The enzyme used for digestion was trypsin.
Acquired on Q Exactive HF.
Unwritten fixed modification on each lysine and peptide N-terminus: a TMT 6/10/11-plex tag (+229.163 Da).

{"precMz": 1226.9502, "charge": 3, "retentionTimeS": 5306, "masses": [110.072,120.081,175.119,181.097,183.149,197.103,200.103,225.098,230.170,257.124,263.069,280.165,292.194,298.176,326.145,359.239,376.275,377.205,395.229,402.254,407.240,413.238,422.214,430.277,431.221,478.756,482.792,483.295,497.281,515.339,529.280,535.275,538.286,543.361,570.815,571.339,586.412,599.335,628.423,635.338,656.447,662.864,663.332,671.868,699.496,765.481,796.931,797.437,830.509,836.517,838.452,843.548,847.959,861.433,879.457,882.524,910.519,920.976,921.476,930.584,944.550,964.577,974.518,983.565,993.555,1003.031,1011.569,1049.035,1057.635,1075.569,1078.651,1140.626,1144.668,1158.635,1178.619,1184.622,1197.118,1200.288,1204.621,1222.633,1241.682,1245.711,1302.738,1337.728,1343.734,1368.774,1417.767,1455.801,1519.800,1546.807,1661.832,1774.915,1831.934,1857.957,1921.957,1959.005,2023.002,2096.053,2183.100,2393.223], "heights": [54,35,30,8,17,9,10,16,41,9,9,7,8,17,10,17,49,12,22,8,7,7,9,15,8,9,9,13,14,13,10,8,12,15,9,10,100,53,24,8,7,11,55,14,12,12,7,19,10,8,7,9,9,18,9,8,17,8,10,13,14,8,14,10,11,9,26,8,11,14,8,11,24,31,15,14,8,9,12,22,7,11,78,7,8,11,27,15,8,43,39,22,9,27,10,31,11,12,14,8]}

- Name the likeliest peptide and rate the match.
  M[Oxidation]TGQPTITFPISHTM[Oxidation]LDEDGTSLNSSILAALR - almost certain, 99%

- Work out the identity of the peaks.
  imm H	110.072
imm F	120.081
y1	175.119
intact tag	230.170
int PIS-H2O	280.165
int PIS	298.176
int SHT	326.145
y3	359.239
b1	377.205
y8-NH3(2+)	407.240
int PTIT	413.238
y4	430.277
b3	535.275
y5	543.361
b4-CH4SO	599.335
a4	635.338
y6	656.447
b4	663.332
b6-CH4SO	797.437
y8	830.509
b6	861.433
b14(2+)	879.457
b7-CH4SO	910.519
y9	944.550
b7	974.518
b8-CH4SO	1011.569
y10	1057.635
b8	1075.569
y11	1144.668
b9-CH4SO	1158.635
b9-H2O	1204.621
b9	1222.633
y12	1245.711
y13	1302.738
b11-CH4SO	1368.774
y14	1417.767
b12-CH4SO	1455.801
b12	1519.800
y15	1546.807
y16	1661.832
y17	1774.915
y18-CH4SO	1857.957
y18	1921.957
y19-CH4SO	1959.005
y19	2023.002
y20-CH4SO	2096.053
y21-CH4SO	2183.100
y23-CH4SO	2393.223

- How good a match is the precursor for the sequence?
  The expected m/z is 1226.9567, making the error -5.3 ppm.

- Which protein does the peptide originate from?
  Phosphorylase b kinase regulatory subunit (PHKA1, A0A3Q2IC82), residues 556 to 587.

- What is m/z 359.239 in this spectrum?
  mz=359.239; ion=y3; description=the last 3 residues (ALR), charge 1+